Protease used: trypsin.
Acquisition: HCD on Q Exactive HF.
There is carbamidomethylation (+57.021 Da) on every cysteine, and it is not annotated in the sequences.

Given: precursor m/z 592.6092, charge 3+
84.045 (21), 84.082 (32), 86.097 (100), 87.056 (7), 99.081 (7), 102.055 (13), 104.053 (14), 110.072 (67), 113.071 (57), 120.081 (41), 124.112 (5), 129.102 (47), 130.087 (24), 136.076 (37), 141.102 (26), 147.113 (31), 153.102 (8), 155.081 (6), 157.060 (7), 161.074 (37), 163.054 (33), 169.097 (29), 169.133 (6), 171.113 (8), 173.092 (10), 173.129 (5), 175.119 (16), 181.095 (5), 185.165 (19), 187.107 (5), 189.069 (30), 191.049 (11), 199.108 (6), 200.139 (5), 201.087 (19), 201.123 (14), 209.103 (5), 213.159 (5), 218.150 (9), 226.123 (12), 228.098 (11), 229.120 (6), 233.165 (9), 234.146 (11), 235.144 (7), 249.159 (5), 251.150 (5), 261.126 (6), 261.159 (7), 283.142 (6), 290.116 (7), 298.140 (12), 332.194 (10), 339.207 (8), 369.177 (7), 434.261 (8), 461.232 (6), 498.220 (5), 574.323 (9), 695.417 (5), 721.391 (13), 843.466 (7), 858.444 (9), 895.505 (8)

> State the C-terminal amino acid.
Lysine, K.

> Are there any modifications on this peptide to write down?
The answer is no.

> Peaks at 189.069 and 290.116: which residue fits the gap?
A difference of 101.047 is observed; it matches threonine (T), residue mass 101.048.

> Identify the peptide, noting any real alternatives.
  GMTPAEAEMHFLENAK	0.99

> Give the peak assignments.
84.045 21 immonium E-H2O
84.082 32 immonium K-NH3
86.097 100 immonium L/I
87.056 7 immonium N
99.081 7 n/a
102.055 13 immonium E
104.053 14 immonium M
110.072 67 immonium H
113.071 57 n/a
120.081 41 immonium F
124.112 5 n/a
129.102 47 y1-H2O
130.087 24 y1-NH3
136.076 37 n/a
141.102 26 int PA-CO
147.113 31 y1
153.102 8 n/a
155.081 6 n/a
157.060 7 n/a
161.074 37 a2
163.054 33 n/a
169.097 29 int PA
169.133 6 n/a
171.113 8 int TP-CO
173.092 10 int AE-CO
173.129 5 n/a
175.119 16 n/a
181.095 5 n/a
185.165 19 n/a
187.107 5 n/a
189.069 30 b2
191.049 11 n/a
199.108 6 int TP
200.139 5 y2-H2O
201.087 19 int AE
201.123 14 y2-NH3
209.103 5 n/a
213.159 5 n/a
218.150 9 y2
226.123 12 n/a
228.098 11 n/a
229.120 6 n/a
233.165 9 int FL-CO
234.146 11 n/a
235.144 7 n/a
249.159 5 n/a
251.150 5 n/a
261.126 6 n/a
261.159 7 int FL
283.142 6 n/a
290.116 7 b3
298.140 12 int PAE
332.194 10 y3
339.207 8 n/a
369.177 7 int PAEA
434.261 8 n/a
461.232 6 y4
498.220 5 int PAEAE
574.323 9 y5
695.417 5 n/a
721.391 13 y6
843.466 7 n/a
858.444 9 y7
895.505 8 n/a

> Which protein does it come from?
FERM domain-containing protein (EPB41L3, A0ABI7W948), residues 299 to 314.

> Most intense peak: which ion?
Peak at m/z 86.097, assigned immonium L/I: the immonium ion of leucine or isoleucine.